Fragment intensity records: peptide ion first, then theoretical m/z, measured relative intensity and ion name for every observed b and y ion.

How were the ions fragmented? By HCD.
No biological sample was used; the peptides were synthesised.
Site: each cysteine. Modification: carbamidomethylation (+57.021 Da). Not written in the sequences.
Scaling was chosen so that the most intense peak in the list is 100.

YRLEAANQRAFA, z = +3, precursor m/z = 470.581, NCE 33
237.123 | 17.5 "y2"
281.653 | 11.7 "b4^2"
308.160 | 2.3 "y3"
317.171 | 10.1 "b5^2"
320.172 | 16.1 "b2"
352.690 | 3.0 "b6^2"
409.711 | 2.9 "b7^2"
433.256 | 9.8 "b3"
464.262 | 27.7 "y4"
551.791 | 90.7 "b9^2"
562.298 | 71.2 "b4"
587.310 | 58.3 "b10^2"
592.320 | 45.4 "y5"
633.336 | 100.0 "b5"
660.844 | 28.6 "b11^2"
704.373 | 35.6 "b6"
706.363 | 63.9 "y6"
777.400 | 8.8 "y7"
818.416 | 9.2 "b7"
946.474 | 1.9 "b8"

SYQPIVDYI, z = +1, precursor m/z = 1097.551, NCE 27
251.103 | 20.9 "b2"
295.165 | 7.6 "y2"
379.161 | 36.0 "b3"
476.214 | 13.5 "b4"
509.261 | 5.1 "y4"
589.298 | 23.6 "b5"
688.366 | 26.9 "b6"
719.397 | 100.0 "y6"
803.393 | 6.3 "b7"
847.456 | 5.5 "y7"
966.457 | 10.6 "b8"

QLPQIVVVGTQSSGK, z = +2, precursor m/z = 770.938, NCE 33
147.113 | 9.6 "y1"
204.134 | 10.2 "y2"
242.150 | 25.0 "b2"
291.166 | 12.6 "y3"
339.203 | 100.0 "b3"
378.198 | 24.0 "y4"
467.261 | 6.2 "b4"
506.257 | 12.6 "y5"
580.345 | 2.9 "b5"
607.305 | 17.0 "y6"
650.367 | 27.6 "y13^2"
664.326 | 88.8 "y7"
679.414 | 2.7 "b6"
706.909 | 1.5 "y14^2"
763.394 | 76.2 "y8"
862.463 | 80.4 "y9"
961.531 | 77.7 "y10"
1074.615 | 50.5 "y11"
1202.674 | 7.1 "y12"
1299.727 | 52.6 "y13"

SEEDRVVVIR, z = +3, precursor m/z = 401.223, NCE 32
175.119 | 99.2 "y1"
217.082 | 16.7 "b2"
288.203 | 15.5 "y2"
371.258 | 26.7 "y6^2"
387.271 | 34.1 "y3"
428.772 | 27.9 "y7^2"
486.340 | 16.5 "y4"
493.293 | 100.0 "y8^2"
557.814 | 49.4 "y9^2"
585.408 | 16.6 "y5"
617.253 | 6.1 "b5"

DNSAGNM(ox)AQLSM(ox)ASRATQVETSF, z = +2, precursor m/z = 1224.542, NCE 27
230.077 | 11.9 "b2"
253.118 | 30.0 "y2"
317.109 | 23.5 "b3"
354.166 | 32.3 "y3"
388.146 | 11.9 "b4"
483.209 | 41.8 "y4"
582.277 | 44.8 "y5"
706.246 | 36.7 "b7"
710.336 | 32.9 "y6"
777.283 | 18.8 "b8"
869.878 | 23.1 "b17^2"
905.342 | 34.5 "b9"
933.907 | 64.2 "b18^2"
983.441 | 100.0 "b19^2"
1018.426 | 43.8 "b10"
1038.521 | 29.8 "y9"
1047.963 | 69.0 "b20^2"
1066.491 | 19.9 "y20^2"
1098.486 | 32.8 "b21^2"
1110.007 | 32.2 "y21^2"
1125.553 | 42.7 "y10"
1196.591 | 42.8 "y11"
1343.626 | 18.0 "y12"
1430.658 | 53.9 "y13"
1543.742 | 26.9 "y14"

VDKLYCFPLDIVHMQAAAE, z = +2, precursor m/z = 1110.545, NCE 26
343.198 | 25.8 "b3"
361.172 | 5.5 "y4"
456.282 | 58.9 "b4"
489.230 | 14.2 "y5"
619.345 | 50.9 "b5"
620.271 | 8.5 "y6"
757.330 | 50.0 "y7"
779.376 | 34.8 "b6"
800.913 | 16.4 "b13^2"
856.398 | 19.8 "y8"
866.433 | 16.4 "b14^2"
926.444 | 59.6 "b7"
930.463 | 42.0 "b15^2"
965.981 | 47.4 "b16^2"
969.482 | 28.1 "y9"
1001.500 | 70.0 "b17^2"
1003.497 | 26.2 "y17^2"
1023.497 | 10.4 "b8"
1037.018 | 74.5 "b18^2"
1061.011 | 10.6 "y18^2"
1084.509 | 11.9 "y10"
1251.608 | 22.9 "b10"
1294.646 | 100.0 "y12"
1364.692 | 11.3 "b11"
1441.714 | 29.9 "y13"
1463.760 | 21.6 "b12"
1600.819 | 9.1 "b13"
1601.745 | 46.1 "y14"
1764.808 | 27.9 "y15"
1877.892 | 8.7 "y16"

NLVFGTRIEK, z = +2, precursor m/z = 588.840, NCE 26
147.113 | 6.0 "y1"
228.134 | 48.0 "b2"
276.155 | 2.6 "y2"
327.203 | 44.3 "b3"
389.239 | 1.6 "y3"
425.743 | 3.3 "y7^2"
474.271 | 2.5 "b4"
475.277 | 27.9 "y8^2"
515.788 | 0.6 "b9^2"
531.819 | 9.3 "y9^2"
545.341 | 2.6 "y4"
646.388 | 3.9 "y5"
703.410 | 30.2 "y6"
788.441 | 1.3 "b7"
850.478 | 100.0 "y7"
901.525 | 3.1 "b8"
949.547 | 51.2 "y8"
1030.568 | 7.8 "b9"